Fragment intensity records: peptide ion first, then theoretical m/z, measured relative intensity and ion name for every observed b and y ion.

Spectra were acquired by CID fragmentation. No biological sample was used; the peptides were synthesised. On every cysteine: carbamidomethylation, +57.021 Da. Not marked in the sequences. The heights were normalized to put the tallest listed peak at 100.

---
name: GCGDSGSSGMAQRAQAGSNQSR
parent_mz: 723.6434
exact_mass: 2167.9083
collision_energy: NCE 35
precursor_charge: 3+
Mz: [218.059, 275.081, 390.108, 477.140, 504.252, 534.161, 537.774, 591.284, 601.803, 621.193, 626.246, 637.321, 648.306, 661.764, 702.842, 708.225, 719.343, 731.352, 761.312, 774.868, 789.823, 818.384, 847.402, 890.411, 896.287, 918.439, 947.925, 967.324, 976.435, 1095.383]
ab: [2, 1, 5, 4, 1, 2, 13, 2, 10, 3, 3, 19, 11, 3, 8, 5, 5, 17, 7, 27, 2, 20, 51, 51, 2, 4, 21, 17, 100, 2]
ann: ["b2", "b3", "b4", "b5", "y4", "b6", "y10++", "y5", "y11++", "b7", "b13++", "y12++", "y6", "b14++", "y13++", "b8", "y7", "y14++", "b16++", "y15++", "b17++", "y16++", "y8", "y18++", "b10", "y9", "y19++", "b11", "y20++", "b12"]

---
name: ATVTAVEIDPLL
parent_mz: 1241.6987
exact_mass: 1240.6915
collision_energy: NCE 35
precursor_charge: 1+
Mz: [444.245, 457.266, 543.314, 672.356, 699.392, 785.440, 798.461, 869.498, 900.467, 970.546, 997.520, 1069.614, 1110.604]
ab: [3, 3, 12, 21, 11, 39, 5, 4, 100, 6, 12, 2, 54]
ann: ["b5", "y4", "b6", "b7", "y6", "b8", "y7", "y8", "b9", "y9", "b10", "y10", "b11"]

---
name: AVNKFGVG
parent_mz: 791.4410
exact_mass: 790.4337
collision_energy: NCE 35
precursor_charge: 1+
Mz: [285.156, 413.251, 507.293, 560.319, 617.341, 621.336, 716.409]
ab: [4, 14, 6, 34, 16, 10, 100]
ann: ["b3", "b4", "y5", "b5", "b6", "y6", "b7"]

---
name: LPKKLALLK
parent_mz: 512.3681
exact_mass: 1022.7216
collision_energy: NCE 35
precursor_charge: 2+
Mz: [147.113, 211.144, 260.197, 339.239, 373.281, 382.773, 407.300, 439.315, 444.318, 455.826, 467.334, 557.402, 580.418, 651.455, 685.497, 764.539, 813.592, 877.623, 910.645]
ab: [2, 4, 5, 4, 2, 8, 46, 5, 4, 100, 2, 10, 2, 3, 21, 11, 15, 17, 4]
ann: ["y1", "b2", "y2", "b3", "y3", "b7++", "y7++", "b8++", "y4", "y8++", "b4", "y5", "b5", "b6", "y6", "b7", "y7", "b8", "y8"]

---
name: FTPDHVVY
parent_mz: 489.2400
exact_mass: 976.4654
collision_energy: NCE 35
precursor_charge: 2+
Mz: [182.081, 249.123, 281.150, 365.182, 380.218, 398.703, 461.203, 697.330, 729.357, 796.399]
ab: [19, 41, 3, 29, 1, 10, 4, 5, 100, 35]
ann: ["y1", "b2", "y2", "y6++", "y3", "b7++", "b4", "b6", "y6", "b7"]

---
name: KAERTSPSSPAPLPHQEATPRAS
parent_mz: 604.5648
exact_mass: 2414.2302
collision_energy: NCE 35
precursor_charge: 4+
Mz: [337.185, 371.528, 385.711, 429.227, 430.241, 435.230, 441.574, 458.909, 472.743, 473.925, 485.283, 491.260, 498.746, 519.611, 520.271, 521.270, 531.289, 547.273, 549.281, 556.788, 562.297, 581.632, 586.331, 628.990, 644.325, 652.341, 661.857, 662.673, 673.363, 687.860, 696.359, 710.383, 731.368, 736.386, 739.373, 763.052, 770.416, 770.737, 778.913, 779.902, 823.418, 842.942, 857.448, 859.427, 871.945, 944.480, 996.486, 1093.538]
ab: [2, 2, 2, 5, 12, 6, 2, 3, 15, 9, 3, 38, 6, 7, 8, 6, 5, 47, 6, 20, 12, 3, 2, 3, 3, 90, 17, 4, 3, 20, 5, 3, 14, 68, 15, 100, 3, 3, 12, 17, 6, 2, 3, 12, 2, 8, 3, 7]
ann: ["b6++", "b11+++", "b7++", "b8++", "y4", "y12+++", "b13+++", "y13+++", "b9++", "b14+++", "b4", "y14+++", "y9++", "b15+++", "y15+++", "b10++", "y5", "y10++", "y16+++", "b11++", "b16+++", "y17+++", "b5", "b18+++", "y19+++", "y12++", "b13++", "b19+++", "b6", "y13++", "y20+++", "b14++", "y7", "y14++", "y21+++", "y22+++", "b7", "b22+++", "b15++", "y15++", "y16++", "b16++", "b8", "y8", "y17++", "b9", "y9", "y10"]

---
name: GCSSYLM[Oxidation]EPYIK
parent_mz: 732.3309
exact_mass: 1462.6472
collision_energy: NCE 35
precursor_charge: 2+
Mz: [218.059, 260.197, 305.091, 392.123, 423.260, 455.241, 520.313, 536.773, 555.187, 580.289, 623.805, 649.356, 668.271, 703.820, 796.391, 815.306, 909.475, 944.349, 1041.402, 1072.538, 1159.570, 1204.465, 1246.602, 1317.549]
ab: [6, 6, 4, 4, 4, 4, 93, 16, 16, 6, 21, 55, 30, 15, 70, 27, 100, 55, 4, 51, 39, 12, 52, 81]
ann: ["b2", "y2", "b3", "b4", "y3", "y7++", "y4", "y8++", "b5", "y9++", "y10++", "y5", "b6", "y11++", "y6", "b7", "y7", "b8", "b9", "y8", "y9", "b10", "y10", "b11"]

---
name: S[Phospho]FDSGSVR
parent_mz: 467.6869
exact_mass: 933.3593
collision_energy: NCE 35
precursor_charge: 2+
Mz: [175.119, 274.187, 310.654, 315.074, 361.219, 384.188, 430.101, 505.273, 517.133, 574.154, 620.300, 661.187, 760.255, 767.368]
ab: [16, 21, 2, 40, 30, 2, 34, 100, 35, 5, 85, 5, 3, 2]
ann: ["y1", "y2", "y6++", "b2", "y3", "y7++", "b3", "y5", "b4", "b5", "y6", "b6", "b7", "y7"]